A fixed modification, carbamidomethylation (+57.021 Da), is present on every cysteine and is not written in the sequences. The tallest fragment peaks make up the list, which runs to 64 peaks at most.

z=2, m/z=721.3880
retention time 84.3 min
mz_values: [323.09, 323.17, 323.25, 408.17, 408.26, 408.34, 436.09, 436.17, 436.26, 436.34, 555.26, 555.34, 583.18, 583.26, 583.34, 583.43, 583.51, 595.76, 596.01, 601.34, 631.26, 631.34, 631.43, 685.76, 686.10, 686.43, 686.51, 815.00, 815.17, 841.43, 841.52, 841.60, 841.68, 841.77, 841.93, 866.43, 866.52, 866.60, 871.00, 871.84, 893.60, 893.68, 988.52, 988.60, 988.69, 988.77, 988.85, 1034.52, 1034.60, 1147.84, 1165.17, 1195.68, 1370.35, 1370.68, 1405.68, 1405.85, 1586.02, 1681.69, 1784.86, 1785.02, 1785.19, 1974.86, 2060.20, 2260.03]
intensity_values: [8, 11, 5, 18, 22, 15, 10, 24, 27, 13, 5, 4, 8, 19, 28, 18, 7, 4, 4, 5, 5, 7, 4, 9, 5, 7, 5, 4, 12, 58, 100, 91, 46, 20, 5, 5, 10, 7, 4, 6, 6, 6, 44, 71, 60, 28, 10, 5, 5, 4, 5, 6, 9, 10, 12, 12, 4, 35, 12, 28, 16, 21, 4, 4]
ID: EPNIFPIQLDQK
Chance of being right: 90%
Could also be: -
Theoretical neutral mass: 1440.7613 Da
Order not fixed by the main ion series: E1-I4, P6-I7, Q8-K12
Ions assigned: 841.52 -> y7, 988.60 -> y8, 583.34 -> b5-H2O, 436.26 -> b4-H2O, 323.17 -> b3-H2O, 631.34 -> y5, 601.34 -> b5, 1034.52 -> b9-H2O

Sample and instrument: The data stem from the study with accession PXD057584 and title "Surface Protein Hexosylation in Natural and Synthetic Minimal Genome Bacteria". Organisms in this study: Mycoplasmoides genitalium G37 and Mycoplasma mycoides subsp. capri str. GM12. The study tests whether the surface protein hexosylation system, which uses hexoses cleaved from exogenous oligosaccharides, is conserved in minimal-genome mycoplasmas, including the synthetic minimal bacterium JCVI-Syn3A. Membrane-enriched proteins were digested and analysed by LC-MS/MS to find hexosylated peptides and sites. Sample conditions: strain: JCVI-Syn3A; material: membrane-enriched cell fraction; genotype: synthetic minimal genome; medium: SP4 medium with 3 mg/mL maltose; time: stationary phase; extract: trypsin/Lys-C digest, C18 cleanup. Enzymatic digestion was performed using trypsin. The experiment used LTQ Orbitrap Velos Pro as its mass spectrometer. Low-resolution MS/MS; allow 0.5 m/z on fragment masses.